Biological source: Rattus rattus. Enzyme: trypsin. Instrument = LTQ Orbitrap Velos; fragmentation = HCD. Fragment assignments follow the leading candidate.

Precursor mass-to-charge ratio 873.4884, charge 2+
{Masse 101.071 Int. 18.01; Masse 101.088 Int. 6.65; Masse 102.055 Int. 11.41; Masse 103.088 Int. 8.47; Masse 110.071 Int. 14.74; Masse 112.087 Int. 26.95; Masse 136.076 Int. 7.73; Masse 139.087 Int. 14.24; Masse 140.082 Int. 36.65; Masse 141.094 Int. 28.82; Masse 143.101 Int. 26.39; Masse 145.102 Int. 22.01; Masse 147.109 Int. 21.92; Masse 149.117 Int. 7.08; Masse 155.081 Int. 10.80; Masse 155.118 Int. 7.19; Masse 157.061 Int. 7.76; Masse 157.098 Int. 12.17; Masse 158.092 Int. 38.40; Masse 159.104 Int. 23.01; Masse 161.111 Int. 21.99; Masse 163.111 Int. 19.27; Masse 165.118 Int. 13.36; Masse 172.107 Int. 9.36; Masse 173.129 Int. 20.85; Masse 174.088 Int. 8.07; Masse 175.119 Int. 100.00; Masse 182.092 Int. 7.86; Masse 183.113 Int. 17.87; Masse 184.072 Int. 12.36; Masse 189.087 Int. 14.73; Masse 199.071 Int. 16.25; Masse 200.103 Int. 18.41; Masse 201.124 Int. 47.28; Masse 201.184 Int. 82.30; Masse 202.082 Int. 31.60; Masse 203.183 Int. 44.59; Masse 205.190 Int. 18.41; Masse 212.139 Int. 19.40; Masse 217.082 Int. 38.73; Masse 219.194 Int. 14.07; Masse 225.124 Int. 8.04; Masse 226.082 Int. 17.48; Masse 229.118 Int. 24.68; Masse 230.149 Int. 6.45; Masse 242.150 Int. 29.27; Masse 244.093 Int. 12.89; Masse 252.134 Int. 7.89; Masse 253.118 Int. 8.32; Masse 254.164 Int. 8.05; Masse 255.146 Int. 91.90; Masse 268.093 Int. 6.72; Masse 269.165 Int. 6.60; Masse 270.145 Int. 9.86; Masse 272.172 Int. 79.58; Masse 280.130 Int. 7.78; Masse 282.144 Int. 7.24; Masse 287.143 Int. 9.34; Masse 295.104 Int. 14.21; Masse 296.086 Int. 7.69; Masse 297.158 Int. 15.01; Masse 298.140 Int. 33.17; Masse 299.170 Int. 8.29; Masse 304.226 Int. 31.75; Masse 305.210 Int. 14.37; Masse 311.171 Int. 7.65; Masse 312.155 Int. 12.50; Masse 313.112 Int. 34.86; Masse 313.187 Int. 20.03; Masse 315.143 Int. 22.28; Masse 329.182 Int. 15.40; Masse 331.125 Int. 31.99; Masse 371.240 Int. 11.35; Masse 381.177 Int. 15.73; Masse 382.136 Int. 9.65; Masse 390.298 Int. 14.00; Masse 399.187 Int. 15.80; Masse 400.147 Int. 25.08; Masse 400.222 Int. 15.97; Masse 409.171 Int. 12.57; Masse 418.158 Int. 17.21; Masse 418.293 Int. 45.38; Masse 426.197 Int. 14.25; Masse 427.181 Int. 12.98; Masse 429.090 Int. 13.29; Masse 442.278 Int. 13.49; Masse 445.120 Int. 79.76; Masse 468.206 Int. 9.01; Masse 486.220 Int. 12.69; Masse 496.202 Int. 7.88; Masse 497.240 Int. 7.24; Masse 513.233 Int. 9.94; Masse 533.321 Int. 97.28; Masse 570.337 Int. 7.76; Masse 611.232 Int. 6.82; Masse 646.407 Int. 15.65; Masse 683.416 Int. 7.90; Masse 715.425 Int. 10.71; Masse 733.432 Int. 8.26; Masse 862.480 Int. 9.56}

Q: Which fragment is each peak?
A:
175.12 → y1 +R
272.17 → y2 +P
371.24 → y3 +V
442.28 → y4 +A
570.34 → y5 +Q
683.42 → y6 +L
418.29 → b1 +[iTRAQ8plex]-L
533.32 → b2 +D
646.41 → b3 +L
733.43 → b4 +S
862.48 → b5 +E
158.09 → y1-NH3
254.16 → y2-H2O
255.15 → y2-NH3
715.43 → b4-H2O
390.30 → a1
299.17 → internal-QAV
311.17 → internal-SLQ-H2O
313.11 → internal-SEN-H2O
313.19 → internal-LQA
329.18 → internal-SLQ
331.13 → internal-SEN
400.22 → internal-SLQA
418.16 → internal-SENS
101.07 → imm(Q)
102.06 → imm(E)
112.09 → imm(R-NH3)
305.21 → intact tag

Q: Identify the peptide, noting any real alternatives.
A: [iTRAQ8plex]-LDLSENSLQAVPR
ID confidence: 99%

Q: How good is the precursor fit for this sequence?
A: That is an error of -0.2 ppm, since the calculated m/z is 873.4886.